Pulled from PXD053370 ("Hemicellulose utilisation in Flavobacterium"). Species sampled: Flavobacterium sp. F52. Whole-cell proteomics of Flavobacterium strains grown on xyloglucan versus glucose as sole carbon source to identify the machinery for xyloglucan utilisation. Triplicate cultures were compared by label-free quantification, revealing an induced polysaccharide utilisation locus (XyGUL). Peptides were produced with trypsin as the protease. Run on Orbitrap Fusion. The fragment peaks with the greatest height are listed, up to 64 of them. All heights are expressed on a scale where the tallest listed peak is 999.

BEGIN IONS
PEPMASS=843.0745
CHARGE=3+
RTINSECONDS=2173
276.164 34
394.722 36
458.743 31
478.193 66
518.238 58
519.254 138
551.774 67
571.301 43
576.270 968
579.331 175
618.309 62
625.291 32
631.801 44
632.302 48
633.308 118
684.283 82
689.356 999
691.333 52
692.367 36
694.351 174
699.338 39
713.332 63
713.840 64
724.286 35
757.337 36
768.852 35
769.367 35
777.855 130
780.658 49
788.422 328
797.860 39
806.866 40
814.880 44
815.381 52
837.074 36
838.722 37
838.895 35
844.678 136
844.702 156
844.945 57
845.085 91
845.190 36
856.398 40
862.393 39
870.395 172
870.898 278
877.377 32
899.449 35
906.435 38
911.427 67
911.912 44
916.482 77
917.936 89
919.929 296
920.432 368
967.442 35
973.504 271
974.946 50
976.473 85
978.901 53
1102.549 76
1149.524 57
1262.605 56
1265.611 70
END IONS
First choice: GKFFVDPNEDIYEGQVIGENTR (confidence 0.99)
PTMs: none
Formula: C112H167N29O38
Mass error: -0.4 ppm
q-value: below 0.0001
From protein: Large ribosomal subunit assembly factor BipA (bipA, A0A444W4A9)
Protein positions: 504-525
Peak labels: 276.164 = y2; 519.254 = y4; 576.270 = y5; 689.356 = y6; 788.422 = y7; 394.722 = y7++; 916.482 = y8; 458.743 = y8++; 973.504 = y9; 1102.549 = y10; 551.774 = y10++; 1265.611 = y11; 633.308 = y11++; 974.946 = y17++; 579.331 = b5; 694.351 = b6; 1149.524 = b10; 1262.605 = b11; 631.801 = b11++; 713.332 = b12++; 777.855 = b13++; 870.395 = b15++; 919.929 = b16++; 976.473 = b17++; 899.449 = y8-NH3; 768.852 = b13-H2O++; 797.860 = b14-NH3++; 911.427 = b16-NH3++; 837.074 = prec-H2O+++; 478.193 = int. YEGQ; 632.302 = b11++ isotope; 713.840 = b12++ isotope; 870.898 = b15++ isotope; 920.432 = b16++ isotope